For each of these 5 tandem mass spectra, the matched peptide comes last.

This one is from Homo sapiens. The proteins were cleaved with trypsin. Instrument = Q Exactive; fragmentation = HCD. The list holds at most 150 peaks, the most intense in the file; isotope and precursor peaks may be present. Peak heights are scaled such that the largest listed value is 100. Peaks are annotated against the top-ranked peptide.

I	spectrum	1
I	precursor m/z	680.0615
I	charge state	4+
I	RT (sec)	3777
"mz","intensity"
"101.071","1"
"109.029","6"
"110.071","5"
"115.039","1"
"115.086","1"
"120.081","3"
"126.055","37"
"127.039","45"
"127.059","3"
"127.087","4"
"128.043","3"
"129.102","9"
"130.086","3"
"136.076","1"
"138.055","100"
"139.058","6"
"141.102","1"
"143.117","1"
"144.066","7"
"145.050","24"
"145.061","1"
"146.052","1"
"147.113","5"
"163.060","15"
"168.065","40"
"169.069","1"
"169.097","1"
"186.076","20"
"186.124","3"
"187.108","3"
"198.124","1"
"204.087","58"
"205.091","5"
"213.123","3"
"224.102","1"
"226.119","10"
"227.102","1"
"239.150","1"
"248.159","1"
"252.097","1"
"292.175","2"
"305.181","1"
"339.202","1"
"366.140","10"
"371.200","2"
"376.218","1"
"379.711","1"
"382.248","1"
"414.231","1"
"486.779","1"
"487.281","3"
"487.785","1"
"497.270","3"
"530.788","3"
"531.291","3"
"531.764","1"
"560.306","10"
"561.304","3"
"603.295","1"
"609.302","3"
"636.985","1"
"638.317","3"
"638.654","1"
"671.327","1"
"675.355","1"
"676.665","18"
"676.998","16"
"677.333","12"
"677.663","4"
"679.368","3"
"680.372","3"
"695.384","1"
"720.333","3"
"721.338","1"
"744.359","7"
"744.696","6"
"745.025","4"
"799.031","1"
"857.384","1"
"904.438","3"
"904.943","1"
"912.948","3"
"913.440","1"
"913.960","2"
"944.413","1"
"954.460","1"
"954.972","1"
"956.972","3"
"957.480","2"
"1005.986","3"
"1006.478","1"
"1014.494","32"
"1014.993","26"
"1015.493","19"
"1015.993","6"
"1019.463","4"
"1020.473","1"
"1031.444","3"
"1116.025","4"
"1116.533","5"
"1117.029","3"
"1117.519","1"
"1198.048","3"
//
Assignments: [(147.113, "y1"), (305.181, "y3"), (376.218, "y4"), (560.306, "y6"), (720.333, "y7"), (944.413, "y9"), (1031.444, "y10"), (371.200, "b3"), (129.102, "y1-H2O"), (130.086, "y1-NH3"), (226.119, "b4-NH3++"), (187.108, "a2"), (138.055, "ox HexNAc fragment"), (144.066, "ox HexNAc fragment"), (168.065, "ox HexNAc-2H2O"), (186.076, "ox HexNAc-H2O"), (204.087, "ox HexNAc"), (366.140, "ox HexHexNAc"), (676.665, "Y1+++"), (744.359, "Y2+++"), (912.948, "Y0++"), (1014.494, "Y1++"), (1116.025, "Y2++"), (414.231, "internal INVS"), (110.071, "H immonium"), (139.058, "ox HexNAc fragment isotope"), (169.069, "ox HexNAc-2H2O isotope"), (205.091, "ox HexNAc isotope"), (561.304, "y6 isotope"), (676.998, "Y1+++ isotope"), (677.333, "Y1+++ 2nd isotope"), (677.663, "Y1+++ 3rd isotope"), (721.338, "y7 isotope"), (744.696, "Y2+++ isotope"), (745.025, "Y2+++ 2nd isotope"), (1014.993, "Y1++ isotope"), (1015.493, "Y1++ 2nd isotope"), (1015.993, "Y1++ 3rd isotope"), (1116.533, "Y2++ isotope"), (1117.029, "Y2++ 2nd isotope")]
Best hit: DVRPIN(HexNAc2Hex3)VSSHC(cam)PSAGTK (prob. 0.90)

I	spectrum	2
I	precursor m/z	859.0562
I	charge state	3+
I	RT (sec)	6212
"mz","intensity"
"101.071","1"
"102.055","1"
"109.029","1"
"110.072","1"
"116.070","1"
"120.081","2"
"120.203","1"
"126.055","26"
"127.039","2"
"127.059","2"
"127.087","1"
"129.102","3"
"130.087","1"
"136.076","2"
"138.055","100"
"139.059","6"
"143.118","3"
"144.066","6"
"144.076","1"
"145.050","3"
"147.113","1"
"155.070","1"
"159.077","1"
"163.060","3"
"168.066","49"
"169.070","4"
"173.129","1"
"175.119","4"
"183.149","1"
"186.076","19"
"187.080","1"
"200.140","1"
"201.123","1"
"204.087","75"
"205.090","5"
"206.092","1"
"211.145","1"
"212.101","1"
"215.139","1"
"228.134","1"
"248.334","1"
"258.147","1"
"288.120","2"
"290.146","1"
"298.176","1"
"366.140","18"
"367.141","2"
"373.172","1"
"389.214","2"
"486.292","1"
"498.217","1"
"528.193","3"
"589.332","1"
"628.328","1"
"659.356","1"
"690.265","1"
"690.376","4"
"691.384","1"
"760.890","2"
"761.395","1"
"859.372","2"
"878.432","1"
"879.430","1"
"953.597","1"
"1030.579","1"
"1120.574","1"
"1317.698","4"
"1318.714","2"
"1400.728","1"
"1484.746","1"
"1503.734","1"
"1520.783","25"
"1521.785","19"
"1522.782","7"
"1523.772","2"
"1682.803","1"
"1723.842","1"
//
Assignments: [(175.119, "y1"), (389.214, "y3"), (589.332, "y5"), (690.376, "y6"), (159.077, "b2"), (288.120, "b3"), (628.328, "b6"), (138.055, "ox HexNAc fragment"), (144.066, "ox HexNAc fragment"), (168.066, "ox HexNAc-2H2O"), (186.076, "ox HexNAc-H2O"), (204.087, "ox HexNAc"), (366.140, "ox HexHexNAc"), (528.193, "ox Hex2HexNAc"), (760.890, "Y1++"), (1317.698, "Y0"), (1520.783, "Y1"), (173.129, "internal SI-CO"), (200.140, "internal IN-CO"), (201.123, "internal SI"), (215.139, "internal IT"), (228.134, "internal IN"), (102.055, "E immonium"), (139.059, "ox HexNAc fragment isotope"), (169.070, "ox HexNAc-2H2O isotope"), (187.080, "ox HexNAc-H2O isotope"), (205.090, "ox HexNAc isotope"), (206.092, "ox HexNAc 2nd isotope"), (367.141, "ox HexHexNAc isotope"), (691.384, "y6 isotope"), (761.395, "Y1++ isotope"), (1521.785, "Y1 isotope"), (1522.782, "Y1 2nd isotope"), (1523.772, "Y1 3rd isotope")]
Best hit: TGEIN(HexNAc3Hex4)ITSIVDR (prob. 0.90)

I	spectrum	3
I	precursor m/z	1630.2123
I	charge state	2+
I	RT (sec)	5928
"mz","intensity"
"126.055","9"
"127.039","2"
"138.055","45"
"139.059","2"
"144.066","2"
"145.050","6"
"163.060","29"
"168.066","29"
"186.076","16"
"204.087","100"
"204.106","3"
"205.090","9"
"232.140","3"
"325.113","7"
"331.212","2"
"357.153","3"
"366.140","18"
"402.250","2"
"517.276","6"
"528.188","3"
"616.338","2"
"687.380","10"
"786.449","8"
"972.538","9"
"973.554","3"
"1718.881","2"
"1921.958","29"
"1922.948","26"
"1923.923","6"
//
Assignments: [(232.140, "y2"), (331.212, "y3"), (402.250, "y4"), (517.276, "y5"), (616.338, "y6"), (687.380, "y7"), (786.449, "y8"), (972.538, "y10"), (357.153, "b3"), (138.055, "ox HexNAc fragment"), (144.066, "ox HexNAc fragment"), (168.066, "ox HexNAc-2H2O"), (186.076, "ox HexNAc-H2O"), (204.087, "ox HexNAc"), (366.140, "ox HexHexNAc"), (528.188, "ox Hex2HexNAc"), (1718.881, "Y0"), (1921.958, "Y1"), (139.059, "ox HexNAc fragment isotope"), (205.090, "ox HexNAc isotope"), (1922.948, "Y1 isotope")]
Best hit: NNQYN(HexNAc2Hex7)ISVVAVDAVGR (prob. 0.90)

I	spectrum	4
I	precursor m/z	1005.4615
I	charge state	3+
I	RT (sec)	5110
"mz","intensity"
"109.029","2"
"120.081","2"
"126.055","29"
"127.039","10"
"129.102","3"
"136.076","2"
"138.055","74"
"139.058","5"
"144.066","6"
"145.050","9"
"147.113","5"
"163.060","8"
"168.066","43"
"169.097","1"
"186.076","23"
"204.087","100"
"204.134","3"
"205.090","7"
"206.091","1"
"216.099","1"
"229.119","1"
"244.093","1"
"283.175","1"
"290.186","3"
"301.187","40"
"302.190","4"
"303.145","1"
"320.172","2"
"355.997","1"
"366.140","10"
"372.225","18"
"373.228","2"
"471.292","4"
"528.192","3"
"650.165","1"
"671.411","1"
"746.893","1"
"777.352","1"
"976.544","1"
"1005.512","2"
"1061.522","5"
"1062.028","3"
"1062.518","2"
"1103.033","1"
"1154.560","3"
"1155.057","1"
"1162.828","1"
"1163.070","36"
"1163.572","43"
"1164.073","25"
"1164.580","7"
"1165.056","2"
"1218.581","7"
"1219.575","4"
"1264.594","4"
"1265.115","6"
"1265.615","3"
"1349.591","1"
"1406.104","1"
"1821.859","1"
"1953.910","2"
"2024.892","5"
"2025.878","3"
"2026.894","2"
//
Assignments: [(147.113, "y1"), (204.134, "y2"), (301.187, "y3"), (372.225, "y4"), (471.292, "y5"), (671.411, "y7"), (976.544, "y10"), (320.172, "b2"), (1821.859, "b17"), (129.102, "y1-H2O"), (283.175, "y3-H2O"), (303.145, "b2-NH3"), (138.055, "ox HexNAc fragment"), (144.066, "ox HexNAc fragment"), (168.066, "ox HexNAc-2H2O"), (186.076, "ox HexNAc-H2O"), (204.087, "ox HexNAc"), (366.140, "ox HexHexNAc"), (528.192, "ox Hex2HexNAc"), (1061.522, "Y0++"), (1163.070, "Y1++"), (169.097, "internal AP"), (216.099, "internal EN-CO"), (244.093, "internal EN"), (120.081, "F immonium"), (136.076, "Y immonium"), (139.058, "ox HexNAc fragment isotope"), (205.090, "ox HexNAc isotope"), (206.091, "ox HexNAc 2nd isotope"), (302.190, "y3 isotope"), (373.228, "y4 isotope"), (1062.028, "Y0++ isotope"), (1163.572, "Y1++ isotope"), (1164.073, "Y1++ 2nd isotope"), (1164.580, "Y1++ 3rd isotope")]
Best hit: YRPENSVAN(HexNAc2Hex3)DTGFTVVAPGK (prob. 0.90)

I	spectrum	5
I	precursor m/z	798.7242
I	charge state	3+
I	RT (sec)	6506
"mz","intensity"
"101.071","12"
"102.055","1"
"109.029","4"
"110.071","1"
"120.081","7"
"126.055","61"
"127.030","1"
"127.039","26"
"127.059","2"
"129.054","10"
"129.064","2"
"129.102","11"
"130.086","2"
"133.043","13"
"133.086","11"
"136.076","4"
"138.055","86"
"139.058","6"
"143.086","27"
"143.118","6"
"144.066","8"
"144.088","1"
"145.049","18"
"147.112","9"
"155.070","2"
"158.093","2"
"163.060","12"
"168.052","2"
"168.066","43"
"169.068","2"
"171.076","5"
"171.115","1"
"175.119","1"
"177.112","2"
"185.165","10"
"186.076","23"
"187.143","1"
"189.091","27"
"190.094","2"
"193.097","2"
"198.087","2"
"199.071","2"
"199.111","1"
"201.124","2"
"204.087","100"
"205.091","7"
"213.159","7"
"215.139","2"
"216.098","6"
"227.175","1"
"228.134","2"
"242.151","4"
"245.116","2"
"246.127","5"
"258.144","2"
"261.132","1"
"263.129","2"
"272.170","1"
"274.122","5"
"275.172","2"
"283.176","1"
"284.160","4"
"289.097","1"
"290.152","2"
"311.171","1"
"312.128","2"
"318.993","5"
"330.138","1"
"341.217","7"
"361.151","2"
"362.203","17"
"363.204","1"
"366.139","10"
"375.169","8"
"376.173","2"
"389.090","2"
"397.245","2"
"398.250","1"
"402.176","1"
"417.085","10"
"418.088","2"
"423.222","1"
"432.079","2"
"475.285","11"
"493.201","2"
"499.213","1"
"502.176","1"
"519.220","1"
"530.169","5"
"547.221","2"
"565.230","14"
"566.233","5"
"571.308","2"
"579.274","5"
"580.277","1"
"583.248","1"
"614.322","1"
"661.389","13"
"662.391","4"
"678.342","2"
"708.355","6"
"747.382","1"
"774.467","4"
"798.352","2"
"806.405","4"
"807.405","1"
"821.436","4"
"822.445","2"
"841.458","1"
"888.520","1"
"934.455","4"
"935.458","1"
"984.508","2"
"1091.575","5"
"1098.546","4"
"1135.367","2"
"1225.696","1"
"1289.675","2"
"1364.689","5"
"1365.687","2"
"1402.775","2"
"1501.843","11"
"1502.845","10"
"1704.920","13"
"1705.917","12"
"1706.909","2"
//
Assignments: [(147.112, "y1"), (275.172, "y2"), (362.203, "y3"), (475.285, "y4"), (661.389, "y6"), (774.467, "y7"), (888.520, "y8"), (1289.675, "y11"), (1402.775, "y12"), (213.159, "b2"), (341.217, "b3"), (614.322, "b5"), (841.458, "b7"), (129.102, "y1-H2O"), (130.086, "y1-NH3"), (258.144, "y2-NH3"), (185.165, "a2"), (138.055, "ox HexNAc fragment"), (144.066, "ox HexNAc fragment"), (168.066, "ox HexNAc-2H2O"), (186.076, "ox HexNAc-H2O"), (204.087, "ox HexNAc"), (366.139, "ox HexHexNAc"), (1501.843, "Y0"), (1704.920, "Y1"), (198.087, "internal SQ-H2O"), (201.124, "internal IS"), (216.098, "internal SQ"), (228.134, "internal LN"), (242.151, "internal LQ"), (246.127, "internal C(cam)L-CO"), (274.122, "internal C(cam)L"), (289.097, "internal QC(cam)"), (101.071, "Q immonium"), (133.043, "C(cam) immonium"), (139.058, "ox HexNAc fragment isotope"), (169.068, "ox HexNAc-2H2O isotope"), (205.091, "ox HexNAc isotope"), (363.204, "y3 isotope"), (662.391, "y6 isotope"), (1502.845, "Y0 isotope"), (1705.917, "Y1 isotope"), (1706.909, "Y1 2nd isotope")]
Best hit: VLQC(cam)LN(HexNAc2Hex3)ISVLSQK (prob. 0.90)